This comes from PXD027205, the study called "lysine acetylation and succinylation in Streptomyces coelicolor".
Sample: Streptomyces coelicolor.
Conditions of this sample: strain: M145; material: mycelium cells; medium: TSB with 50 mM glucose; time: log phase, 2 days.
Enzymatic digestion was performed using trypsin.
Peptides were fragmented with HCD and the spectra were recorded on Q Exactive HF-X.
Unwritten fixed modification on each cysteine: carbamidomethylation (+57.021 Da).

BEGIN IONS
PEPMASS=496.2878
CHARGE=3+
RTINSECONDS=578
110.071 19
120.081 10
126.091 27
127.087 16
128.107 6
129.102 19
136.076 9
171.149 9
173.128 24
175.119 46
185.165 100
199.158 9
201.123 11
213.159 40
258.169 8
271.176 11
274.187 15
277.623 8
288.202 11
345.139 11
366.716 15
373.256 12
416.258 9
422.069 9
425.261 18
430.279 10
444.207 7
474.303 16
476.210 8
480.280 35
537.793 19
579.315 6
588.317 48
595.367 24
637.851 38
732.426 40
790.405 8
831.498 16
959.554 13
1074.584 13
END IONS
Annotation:
| m/z | ion |
|---|---|
| 110.071 | imm(H) |
| 126.091 | imm(K(ac)-NH3) |
| 173.128 | int. VT-CO |
| 175.119 | y1 |
| 185.165 | a2 |
| 201.123 | int. VT |
| 213.159 | b2 |
| 271.176 | y2-NH3 |
| 288.202 | y2 |
| 345.139 | int. TDGA |
| 366.716 | y5^2 |
| 425.261 | y3 |
| 480.280 | y8^2 |
| 537.793 | y9^2 |
| 579.315 | y10-H2O^2 |
| 588.317 | y10^2 |
| 595.367 | y4 |
| 637.851 | y11^2 |
| 732.426 | y5 |
| 831.498 | y6 |
| 959.554 | y8 |
| 1074.584 | y9 |
Best candidate: LVVTDGAVHK(+42.01)HIR
Estimated probability: 99%
Formula: C66H111N21O18; Error: -0.0 ppm; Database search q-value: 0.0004; From protein: Two-component system response-regulator (SCO2281, Q9RKP7); Protein positions: 183-195; Species: Streptomyces coelicolor; Observed mass: 1485.842 Da; Order not fixed by the main ion series: L1-V2, G6-A7